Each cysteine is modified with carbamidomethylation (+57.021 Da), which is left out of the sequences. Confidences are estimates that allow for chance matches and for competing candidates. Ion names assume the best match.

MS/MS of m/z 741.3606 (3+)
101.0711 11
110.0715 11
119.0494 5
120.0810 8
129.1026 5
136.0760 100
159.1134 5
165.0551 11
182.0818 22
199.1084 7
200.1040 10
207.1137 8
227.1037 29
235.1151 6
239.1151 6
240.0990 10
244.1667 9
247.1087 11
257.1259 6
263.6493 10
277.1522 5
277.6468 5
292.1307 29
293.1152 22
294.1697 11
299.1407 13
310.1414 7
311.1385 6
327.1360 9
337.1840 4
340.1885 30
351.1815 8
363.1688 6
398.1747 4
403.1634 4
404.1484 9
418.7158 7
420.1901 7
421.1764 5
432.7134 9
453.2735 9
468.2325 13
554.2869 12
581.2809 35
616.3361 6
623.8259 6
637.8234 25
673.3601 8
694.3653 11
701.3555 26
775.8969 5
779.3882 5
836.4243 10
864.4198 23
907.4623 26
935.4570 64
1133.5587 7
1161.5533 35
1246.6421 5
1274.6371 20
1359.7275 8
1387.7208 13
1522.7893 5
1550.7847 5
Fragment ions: 182.0818 is y1+; 310.1414 is y2+; 294.1697 is b2+; 554.2869 is b4+; 277.6468 is b4++; 701.3555 is b5+; 351.1815 is b5++; 864.4198 is b6+; 432.7134 is b6++; 935.4570 is b7+; 468.2325 is b7++; 1161.5533 is b9+; 581.2809 is b9++; 1274.6371 is b10+; 637.8234 is b10++; 1387.7208 is b11+; 694.3653 is b11++; 1550.7847 is b12+; 775.8969 is b12++; 292.1307 is y2-H2O+; 293.1152 is y2-NH3+; 420.1901 is y3-H2O+; 421.1764 is y3-NH3+; 673.3601 is a5+; 836.4243 is a6+; 907.4623 is a7+; 1133.5587 is a9+; 1246.6421 is a10+; 1359.7275 is a11+; 1522.7893 is a12+; 199.1084 is internal-PE-CO; 200.1040 is internal-AQ; 227.1037 is internal-PE; 257.1259 is internal-QQ; 299.1407 is internal-YY-CO; 311.1385 is internal-YF; 327.1360 is internal-YY; 340.1885 is internal-PEL; 363.1688 is internal-YAQ; 398.1747 is internal-YYA; 453.2735 is internal-PELL; 616.3361 is internal-PELLY; 101.0711 is immonium Q; 110.0715 is immonium H; 120.0810 is immonium F; 136.0760 is immonium Y
Best hit: RHPYFYAPELLYYAQQY (very strong, 99%)
Elemental formula: C109H144N24O27
Error: -1.5 ppm
Intensity explained: 85%
Backbone bonds with an ion: 11 of 16
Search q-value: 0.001
Source protein: Albumin (ALB, A0A6J2DJK1)
Organism: Zalophus californianus
Peptide ends: one end was not made by the enzyme

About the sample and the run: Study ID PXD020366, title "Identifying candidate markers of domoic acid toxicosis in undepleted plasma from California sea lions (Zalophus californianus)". Taxon: Zalophus californianus. The sample: material: plasma, undepleted. The protease used was trypsin. Note that the instrument was Orbitrap Fusion Lumos.